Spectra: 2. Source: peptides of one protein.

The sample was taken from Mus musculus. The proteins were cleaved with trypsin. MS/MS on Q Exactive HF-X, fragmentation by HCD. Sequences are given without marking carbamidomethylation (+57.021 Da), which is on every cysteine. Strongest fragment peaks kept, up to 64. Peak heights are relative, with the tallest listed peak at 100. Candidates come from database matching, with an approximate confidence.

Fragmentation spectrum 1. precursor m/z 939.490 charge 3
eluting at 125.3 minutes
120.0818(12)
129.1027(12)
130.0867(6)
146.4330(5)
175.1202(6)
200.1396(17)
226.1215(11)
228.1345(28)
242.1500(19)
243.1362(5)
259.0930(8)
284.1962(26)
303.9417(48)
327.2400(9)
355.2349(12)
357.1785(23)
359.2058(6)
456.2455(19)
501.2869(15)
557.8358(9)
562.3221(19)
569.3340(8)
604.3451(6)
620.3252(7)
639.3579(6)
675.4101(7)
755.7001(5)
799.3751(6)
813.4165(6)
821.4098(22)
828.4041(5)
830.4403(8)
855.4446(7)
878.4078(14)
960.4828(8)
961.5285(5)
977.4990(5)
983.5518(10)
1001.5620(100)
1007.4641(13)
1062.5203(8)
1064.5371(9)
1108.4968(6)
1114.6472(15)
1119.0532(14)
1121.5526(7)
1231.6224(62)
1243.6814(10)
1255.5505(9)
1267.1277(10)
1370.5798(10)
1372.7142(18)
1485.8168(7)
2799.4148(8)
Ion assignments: 120.0818 Imm-F | 175.1202 y1+ | 242.1500 GIA internal | 284.1962 b3+ | 327.2400 a4+ | 355.2349 b4+ | 357.1785 IQD internal | 620.3252 y5+ | 675.4101 b7-H2O+ | 799.3751 y13++ | 878.4078 y7+ | 961.5285 b18-NH3++ | 1007.4641 y8+ | 1062.5203 y18++ | 1108.4968 y9+ | 1119.0532 y19++ | 1231.6224 y21++ | 1255.5505 y10+ | 1267.1277 y22++ | 1370.5798 y11+
Best hit: LGIAPQIQDLLGKVDFTEEEISNMR, 99%

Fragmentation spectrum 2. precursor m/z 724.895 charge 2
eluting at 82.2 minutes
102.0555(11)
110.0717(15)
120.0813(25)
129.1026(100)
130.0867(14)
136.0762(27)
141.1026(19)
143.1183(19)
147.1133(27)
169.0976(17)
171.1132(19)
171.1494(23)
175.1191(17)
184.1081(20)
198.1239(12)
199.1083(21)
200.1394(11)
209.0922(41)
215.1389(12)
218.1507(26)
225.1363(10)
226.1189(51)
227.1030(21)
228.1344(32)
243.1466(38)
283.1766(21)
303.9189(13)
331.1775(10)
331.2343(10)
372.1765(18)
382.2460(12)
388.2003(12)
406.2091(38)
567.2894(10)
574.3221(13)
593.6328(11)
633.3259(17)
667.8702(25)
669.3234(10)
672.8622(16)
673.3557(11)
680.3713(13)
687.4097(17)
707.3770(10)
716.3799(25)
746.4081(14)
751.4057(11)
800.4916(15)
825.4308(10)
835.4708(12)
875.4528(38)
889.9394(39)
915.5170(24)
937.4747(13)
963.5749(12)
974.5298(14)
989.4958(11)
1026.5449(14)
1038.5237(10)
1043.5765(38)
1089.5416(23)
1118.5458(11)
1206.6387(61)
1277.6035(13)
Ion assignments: 102.0555 Imm-E | 129.1026 y1-H2O+ | 130.0867 y1-NH3+ | 136.0762 Imm-Y | 147.1133 y1+ | 200.1394 y2-H2O+ | 218.1507 y2+ | 225.1363 b2-H2O+ | 226.1189 b2-NH3+ | 243.1466 b2+ | 331.2343 y3+ | 388.2003 b3-H2O+ | 406.2091 b3+ | 574.3221 y5+ | 667.8702 y11++ | 687.4097 y6+ | 716.3799 precursor-NH3++ | 800.4916 y7+ | 915.5170 y8+ | 1026.5449 y9-NH3+ | 1043.5765 y9+ | 1118.5458 b9+ | 1206.6387 y10+
Best hit: NKYQDILNEIAK, 99%
Probable co-eluting peptide: VAGMDVELTVEER, 2+, precursor 724.36. Ions: 171.1132 b2+ | 175.1191 y1+ | 228.1344 b3+ | 633.3259 y5+ | 746.4081 y6+ | 875.4528 y7+ | 1089.5416 y9+ | 1277.6035 y11+

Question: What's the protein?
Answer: Ras GTPase-activating-like protein IQGAP2 (Iqgap2, Q3UQ44).